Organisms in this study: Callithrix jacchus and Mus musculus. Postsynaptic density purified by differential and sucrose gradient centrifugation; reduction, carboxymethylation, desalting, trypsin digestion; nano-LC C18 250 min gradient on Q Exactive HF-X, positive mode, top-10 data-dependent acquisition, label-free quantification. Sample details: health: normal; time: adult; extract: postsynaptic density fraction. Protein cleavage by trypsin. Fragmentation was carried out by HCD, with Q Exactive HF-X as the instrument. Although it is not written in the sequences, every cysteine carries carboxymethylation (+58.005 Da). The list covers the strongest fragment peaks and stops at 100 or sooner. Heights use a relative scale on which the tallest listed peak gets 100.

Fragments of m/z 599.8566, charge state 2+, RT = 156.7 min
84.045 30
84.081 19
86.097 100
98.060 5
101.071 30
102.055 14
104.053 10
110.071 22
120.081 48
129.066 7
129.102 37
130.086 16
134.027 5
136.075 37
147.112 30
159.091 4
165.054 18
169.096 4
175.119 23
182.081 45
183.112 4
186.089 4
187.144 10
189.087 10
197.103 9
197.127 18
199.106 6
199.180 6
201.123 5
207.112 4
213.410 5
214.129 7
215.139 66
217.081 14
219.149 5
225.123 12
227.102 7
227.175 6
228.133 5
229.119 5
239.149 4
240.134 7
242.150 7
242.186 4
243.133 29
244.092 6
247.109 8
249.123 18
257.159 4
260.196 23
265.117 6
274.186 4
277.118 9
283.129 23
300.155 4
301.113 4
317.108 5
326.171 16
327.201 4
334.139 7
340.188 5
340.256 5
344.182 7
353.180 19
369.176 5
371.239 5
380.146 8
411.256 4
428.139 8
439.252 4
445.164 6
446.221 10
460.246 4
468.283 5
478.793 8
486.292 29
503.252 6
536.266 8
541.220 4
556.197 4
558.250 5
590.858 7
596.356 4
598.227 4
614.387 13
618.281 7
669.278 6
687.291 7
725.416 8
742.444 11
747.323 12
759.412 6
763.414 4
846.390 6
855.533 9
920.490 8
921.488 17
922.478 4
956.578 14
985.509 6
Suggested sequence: ELTLQKPELK (prob. 0.99)
Modified residues: none; Theoretical neutral mass: 1197.6969 Da; Precursor mass error: +1.5 ppm; Share of listed intensity explained: 45%; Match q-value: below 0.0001; Precursor neutral mass: 1197.699 Da; Residues the ladder does not order: E1-L2, P7-E8
Fragment annotation: 86.10 [imm(L/I)] | 215.14 [a2] | 129.10 [y1-H2O] | 101.07 [imm(Q)] | 84.05 [imm(E-H2O)] | 147.11 [y1] | 486.29 [y4] | 243.13 [b2] | 260.20 [y2] | 84.08 [imm(K-NH3)] | 130.09 [y1-NH3] | 326.17 [b3-H2O] | 956.58 [y8] | 102.06 [a1] | 614.39 [y5] | 225.12 [b2-H2O] | 742.44 [y6] | 855.53 [y7] | 478.79 [y8++] | 725.42 [y6-NH3] | 344.18 [b3] | 590.86 [prec-H2O++] | 340.19 [int(PEL)] | 468.28 [y4-H2O] | 242.19 [y2-H2O] | 439.25 [b4-H2O] | 922.48 [b8-NH3]